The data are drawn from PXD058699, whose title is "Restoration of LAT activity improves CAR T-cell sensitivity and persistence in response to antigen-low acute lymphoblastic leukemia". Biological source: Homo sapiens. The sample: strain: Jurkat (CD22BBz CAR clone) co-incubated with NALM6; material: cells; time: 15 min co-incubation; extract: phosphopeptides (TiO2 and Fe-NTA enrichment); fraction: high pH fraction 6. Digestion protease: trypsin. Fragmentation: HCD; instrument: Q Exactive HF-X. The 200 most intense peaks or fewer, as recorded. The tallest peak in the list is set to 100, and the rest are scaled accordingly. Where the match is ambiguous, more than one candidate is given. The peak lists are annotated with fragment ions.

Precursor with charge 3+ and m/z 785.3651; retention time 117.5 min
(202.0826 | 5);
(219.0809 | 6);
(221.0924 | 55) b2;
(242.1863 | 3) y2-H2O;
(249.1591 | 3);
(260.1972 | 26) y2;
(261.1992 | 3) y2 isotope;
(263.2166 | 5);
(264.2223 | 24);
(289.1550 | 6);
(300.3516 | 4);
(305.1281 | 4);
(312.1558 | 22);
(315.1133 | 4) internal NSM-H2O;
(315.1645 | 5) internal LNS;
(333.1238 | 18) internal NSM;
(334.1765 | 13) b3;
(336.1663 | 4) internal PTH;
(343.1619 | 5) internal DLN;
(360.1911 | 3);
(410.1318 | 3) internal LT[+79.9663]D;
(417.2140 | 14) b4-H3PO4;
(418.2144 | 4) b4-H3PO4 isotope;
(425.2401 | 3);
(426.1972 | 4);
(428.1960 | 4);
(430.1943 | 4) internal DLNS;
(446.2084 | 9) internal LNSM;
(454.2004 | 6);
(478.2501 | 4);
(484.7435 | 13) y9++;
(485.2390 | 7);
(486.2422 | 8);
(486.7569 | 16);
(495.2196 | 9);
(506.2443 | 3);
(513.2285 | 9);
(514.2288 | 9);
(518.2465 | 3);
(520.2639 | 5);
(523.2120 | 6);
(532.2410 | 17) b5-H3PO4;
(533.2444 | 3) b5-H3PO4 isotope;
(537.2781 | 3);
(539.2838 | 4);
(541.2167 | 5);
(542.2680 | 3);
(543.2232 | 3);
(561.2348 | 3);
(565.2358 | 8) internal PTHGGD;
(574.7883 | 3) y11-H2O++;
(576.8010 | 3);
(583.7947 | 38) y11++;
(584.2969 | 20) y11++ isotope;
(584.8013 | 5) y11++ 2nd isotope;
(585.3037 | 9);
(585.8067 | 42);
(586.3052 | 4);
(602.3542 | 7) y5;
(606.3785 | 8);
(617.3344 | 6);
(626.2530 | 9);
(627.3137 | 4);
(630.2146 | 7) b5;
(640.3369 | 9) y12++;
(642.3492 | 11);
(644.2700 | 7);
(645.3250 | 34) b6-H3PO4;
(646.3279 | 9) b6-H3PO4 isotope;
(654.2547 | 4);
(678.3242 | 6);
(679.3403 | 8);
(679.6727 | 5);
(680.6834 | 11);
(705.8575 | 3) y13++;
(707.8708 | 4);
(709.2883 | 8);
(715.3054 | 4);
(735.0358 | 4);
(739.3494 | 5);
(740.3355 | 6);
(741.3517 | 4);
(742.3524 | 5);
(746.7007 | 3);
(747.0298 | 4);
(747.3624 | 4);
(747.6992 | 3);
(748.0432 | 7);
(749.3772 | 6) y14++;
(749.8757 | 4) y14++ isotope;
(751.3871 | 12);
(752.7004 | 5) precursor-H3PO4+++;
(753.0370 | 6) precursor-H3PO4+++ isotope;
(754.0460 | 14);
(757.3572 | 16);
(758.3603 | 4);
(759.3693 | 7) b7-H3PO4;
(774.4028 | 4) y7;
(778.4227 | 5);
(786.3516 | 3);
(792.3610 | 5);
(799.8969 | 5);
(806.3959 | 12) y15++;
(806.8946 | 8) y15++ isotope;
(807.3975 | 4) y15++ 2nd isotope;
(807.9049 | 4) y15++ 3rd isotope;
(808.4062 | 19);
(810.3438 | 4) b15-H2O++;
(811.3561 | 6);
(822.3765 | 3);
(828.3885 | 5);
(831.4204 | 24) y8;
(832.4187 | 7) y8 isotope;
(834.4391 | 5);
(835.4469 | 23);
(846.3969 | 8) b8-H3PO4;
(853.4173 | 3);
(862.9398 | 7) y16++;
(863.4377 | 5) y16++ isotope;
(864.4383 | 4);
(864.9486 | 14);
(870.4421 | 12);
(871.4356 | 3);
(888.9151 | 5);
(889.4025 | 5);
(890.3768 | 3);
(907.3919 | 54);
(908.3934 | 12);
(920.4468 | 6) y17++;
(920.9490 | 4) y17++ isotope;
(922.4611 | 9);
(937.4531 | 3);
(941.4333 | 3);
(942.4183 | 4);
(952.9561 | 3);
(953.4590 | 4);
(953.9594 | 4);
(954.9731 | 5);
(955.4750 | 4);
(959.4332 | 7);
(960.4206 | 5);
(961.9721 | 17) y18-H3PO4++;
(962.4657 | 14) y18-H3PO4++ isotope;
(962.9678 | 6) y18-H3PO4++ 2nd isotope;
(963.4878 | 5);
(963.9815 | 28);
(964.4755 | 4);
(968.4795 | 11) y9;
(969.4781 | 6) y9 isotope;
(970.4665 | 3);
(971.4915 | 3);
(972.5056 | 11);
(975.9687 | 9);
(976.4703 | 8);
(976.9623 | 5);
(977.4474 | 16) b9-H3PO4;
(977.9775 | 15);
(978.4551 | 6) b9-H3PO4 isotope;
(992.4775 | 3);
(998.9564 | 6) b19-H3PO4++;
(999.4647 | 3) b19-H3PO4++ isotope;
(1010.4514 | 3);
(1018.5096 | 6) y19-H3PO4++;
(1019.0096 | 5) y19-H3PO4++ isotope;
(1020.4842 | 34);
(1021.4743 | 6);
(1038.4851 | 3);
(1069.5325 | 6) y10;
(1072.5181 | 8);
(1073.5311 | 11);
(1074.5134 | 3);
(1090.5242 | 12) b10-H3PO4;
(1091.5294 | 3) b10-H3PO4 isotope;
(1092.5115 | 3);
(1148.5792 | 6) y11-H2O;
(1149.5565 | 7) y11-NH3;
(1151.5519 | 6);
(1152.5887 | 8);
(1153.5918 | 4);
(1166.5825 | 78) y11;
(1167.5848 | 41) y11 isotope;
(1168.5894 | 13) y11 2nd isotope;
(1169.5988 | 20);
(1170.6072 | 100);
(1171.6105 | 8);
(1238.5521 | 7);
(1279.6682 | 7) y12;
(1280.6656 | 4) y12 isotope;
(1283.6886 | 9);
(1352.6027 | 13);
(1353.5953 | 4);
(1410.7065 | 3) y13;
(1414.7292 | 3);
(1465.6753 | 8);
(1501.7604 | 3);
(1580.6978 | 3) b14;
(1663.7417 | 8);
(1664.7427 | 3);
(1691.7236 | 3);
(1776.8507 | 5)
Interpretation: GYLT[+79.9663]DLNSMIPTHGGDINDIK (confident, 99%)
PTMs: phosphorylation on T4; Formula: C98H157N26O37PS; Calculated mass: 2353.0661 Da; Precursor mass error: +3.1 ppm; Backbone bonds with an ion: 15 of 20; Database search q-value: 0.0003; Source protein: Pre-mRNA-processing factor 6 (PRPF6, O94906); Measured neutral mass: 2353.073 Da; Order taken from the database: G1-Y2, G15-D16, I17-D19, I20-K21